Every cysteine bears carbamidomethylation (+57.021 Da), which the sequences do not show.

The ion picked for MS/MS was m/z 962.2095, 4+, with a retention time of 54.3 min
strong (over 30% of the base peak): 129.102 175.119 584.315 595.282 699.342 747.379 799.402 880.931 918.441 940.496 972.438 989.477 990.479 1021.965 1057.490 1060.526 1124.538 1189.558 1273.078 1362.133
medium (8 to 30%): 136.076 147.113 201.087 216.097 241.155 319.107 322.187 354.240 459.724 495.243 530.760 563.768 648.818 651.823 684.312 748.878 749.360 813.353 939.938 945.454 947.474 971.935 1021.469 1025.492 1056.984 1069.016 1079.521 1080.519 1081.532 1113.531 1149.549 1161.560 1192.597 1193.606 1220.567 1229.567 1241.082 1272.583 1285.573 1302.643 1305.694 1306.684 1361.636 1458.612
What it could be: {"DNRVVYGGGAAEISCALAVSQEADKCPTLEQYAM(+15.99)R": 0.90}
Matched intensity: 57%; Cleavages seen: 15 of 34; Taxon: Homo sapiens
Fragment ions: {"y1": 175.119, "y5": 684.312, "y6": 813.353, "y9": 1124.538, "y16++": 971.935, "y17++": 1021.469, "y18++": 1056.984, "y19++": 1113.531, "y22++": 1272.583, "b5": 584.315, "b6": 747.379, "b9": 918.441, "b9++": 459.724, "b10": 989.477, "b10++": 495.243, "b11": 1060.526, "b11++": 530.760, "b12": 1189.558, "b12++": 595.282, "b13": 1302.643, "b13++": 651.823, "b26++": 1361.636, "y6-CH4SO": 749.360, "y10-CH4SO": 1220.567, "y16-CH4SO++": 939.938, "y19-CH4SO++": 1081.532, "a12": 1161.560, "internal-AE": 201.087, "internal-SQ": 216.097, "internal-SCA": 319.107, "Y immonium": 136.076, "b10 M+1": 990.479, "y17++ M+1": 1021.965, "y18++ M+1": 1057.490, "b26++ M+1": 1362.133}

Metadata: Organism(s): Homo sapiens. Sample details: clinical group: histologically normal; time: fetal; material: heart; extract: basic reversed-phase peptide fractionation; method: basic reversed-phase fractionation, LTQ Orbitrap Elite; fraction: 04. Proteolysis was carried out with trypsin. Frag. method: HCD.